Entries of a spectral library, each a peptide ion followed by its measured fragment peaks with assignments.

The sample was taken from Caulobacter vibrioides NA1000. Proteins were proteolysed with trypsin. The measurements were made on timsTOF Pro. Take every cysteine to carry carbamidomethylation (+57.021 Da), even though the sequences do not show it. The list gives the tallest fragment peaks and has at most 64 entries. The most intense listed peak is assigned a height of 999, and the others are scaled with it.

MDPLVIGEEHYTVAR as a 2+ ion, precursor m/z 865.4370
211.141,"35"
247.074,"19" <b2>
273.134,"12"
310.213,"149" <int PLV>
315.134,"14"
326.171,"20" <int DPL>
344.131,"68" <b3>
345.225,"20" <y3>
347.137,"14"
395.296,"15"
396.227,"14"
411.213,"12"
412.274,"16"
429.218,"115" <y7-18^2>
446.270,"62" <y4>
457.211,"191" <b4>
459.230,"12"
481.286,"12"
483.261,"12"
528.286,"66" <a5>
528.342,"15"
531.252,"24" <y9^2>
531.760,"42"
538.324,"43"
556.279,"324" <b5>
557.301,"15"
593.357,"12"
609.321,"17"
615.296,"13"
628.828,"16"
637.337,"28" <y11^2>
637.832,"42"
641.367,"19" <a6>
669.359,"113" <b6>
693.873,"22" <y12^2>
726.385,"39" <b7>
733.086,"15"
739.420,"23"
746.395,"107" <y6>
791.903,"13"
805.409,"15"
816.361,"16"
856.878,"12"
856.922,"32" <precursor-17^2>
875.437,"26" <y7>
876.441,"28" <y7+i>
876.466,"18"
984.466,"13" <b9>
1004.481,"43" <y8>
1044.431,"12"
1061.497,"477" <y9>
1068.473,"16"
1121.539,"14" <b10>
1131.568,"26"
1174.242,"13"
1174.590,"416" <y10>
1273.656,"60" <y11>
1386.740,"24" <y12>
1465.766,"38" <y13-18>
1483.791,"726" <y13>
1483.797,"18"
1598.807,"78" <y14>
1729.744,"63"
1729.857,"999" <precursor>
Certainty: secure

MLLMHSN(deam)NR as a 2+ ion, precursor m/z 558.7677
217.135,"163" <a2>
228.179,"25"
245.132,"63" <b2>
254.126,"23"
272.134,"138" <y2-17>
289.161,"391" <y2>
314.645,"365" <y5^2>
319.642,"27"
335.169,"27"
337.163,"49"
339.138,"25"
340.125,"83" <int HSN(deam)>
340.206,"26" <b3-18>
345.722,"32"
358.215,"465" <b3>
362.649,"42"
371.155,"60" <y6-18^2>
380.171,"40"
380.666,"44"
387.172,"30"
394.753,"26"
400.266,"25"
404.191,"99" <y3>
407.183,"29"
409.186,"25"
435.197,"43"
440.263,"28"
450.259,"33"
471.168,"48" <int MHSN(deam)>
473.208,"40" <y4-18>
476.217,"28"
487.294,"23"
491.220,"550" <y4>
493.247,"207" <y8^2>
495.258,"33"
498.237,"25"
500.236,"29"
503.244,"27"
504.218,"26"
506.204,"34"
506.251,"30"
515.262,"29"
535.266,"24"
549.777,"29"
584.259,"27"
585.267,"55"
598.324,"70" <a5>
610.264,"101" <y5-18>
626.310,"131" <b5>
628.279,"645" <y5>
674.329,"33"
713.345,"25" <b6>
759.103,"25"
759.315,"602" <y6>
769.303,"25"
810.365,"63" <b7-18>
810.386,"38"
828.380,"134" <b7>
872.406,"723" <y7>
890.483,"47"
985.491,"182" <y8>
985.495,"47"
1115.604,"61"
1116.528,"999" <precursor>
Certainty: secure